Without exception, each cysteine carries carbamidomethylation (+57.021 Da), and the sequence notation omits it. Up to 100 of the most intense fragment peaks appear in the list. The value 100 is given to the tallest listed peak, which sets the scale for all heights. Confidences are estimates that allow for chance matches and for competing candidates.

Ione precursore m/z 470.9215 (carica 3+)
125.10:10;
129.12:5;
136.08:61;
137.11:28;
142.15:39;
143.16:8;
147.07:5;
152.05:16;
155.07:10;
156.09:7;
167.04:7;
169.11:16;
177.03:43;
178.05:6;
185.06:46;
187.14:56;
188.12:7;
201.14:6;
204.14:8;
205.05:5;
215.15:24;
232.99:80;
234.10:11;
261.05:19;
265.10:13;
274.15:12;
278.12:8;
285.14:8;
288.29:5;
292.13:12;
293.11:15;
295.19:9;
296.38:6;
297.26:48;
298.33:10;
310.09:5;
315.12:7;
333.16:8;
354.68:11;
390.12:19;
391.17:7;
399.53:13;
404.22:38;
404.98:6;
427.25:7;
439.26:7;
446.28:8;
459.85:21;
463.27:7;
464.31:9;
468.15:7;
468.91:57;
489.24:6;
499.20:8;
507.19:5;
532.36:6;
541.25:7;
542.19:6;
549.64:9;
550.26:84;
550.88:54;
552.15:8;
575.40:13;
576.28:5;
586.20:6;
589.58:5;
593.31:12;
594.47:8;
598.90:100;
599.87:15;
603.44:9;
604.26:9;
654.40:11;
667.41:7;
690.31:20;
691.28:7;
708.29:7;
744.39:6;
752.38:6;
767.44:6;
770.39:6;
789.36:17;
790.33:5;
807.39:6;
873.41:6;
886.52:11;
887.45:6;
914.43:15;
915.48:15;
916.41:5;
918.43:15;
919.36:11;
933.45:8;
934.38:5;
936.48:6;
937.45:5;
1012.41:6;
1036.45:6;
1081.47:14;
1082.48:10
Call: LTPYEVDELR(+10.01)R(+10.01) - secure
Modified residues: a heavy SILAC label on R10 and a heavy SILAC label on R11 | Elemental formula: C49[13C]12H99N9[15N]8O20 | Intensity explained: 47% | Protein's organism: Homo sapiens | Precursor neutral mass: 1409.743 Da
What each peak is: 136.08 is Y immonium | 185.06 is y1+ | 187.14 is a2+ | 215.15 is b2+ | 232.99 is y3++ | 297.26 is y4++ | 333.16 is y2-H2O+ | 354.68 is y5++ | 404.22 is y6++ | 446.28 is y3-H2O+ | 459.85 is y7-H2O++ | 464.31 is y3+ | 468.91 is y7++ | 550.26 is y8++ | 575.40 is y4-H2O+ | 576.28 is y4-H2O+ M+1 | 593.31 is y4+ | 598.90 is y9++ | 604.26 is b5+ | 708.29 is y5+ | 807.39 is y6+ | 936.48 is y7+

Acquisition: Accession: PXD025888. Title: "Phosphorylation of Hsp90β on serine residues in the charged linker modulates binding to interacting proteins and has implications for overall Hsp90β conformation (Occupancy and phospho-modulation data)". Sample organism: Homo sapiens. Run on Orbitrap Fusion. Expect fragment mass errors of up to 0.5 m/z.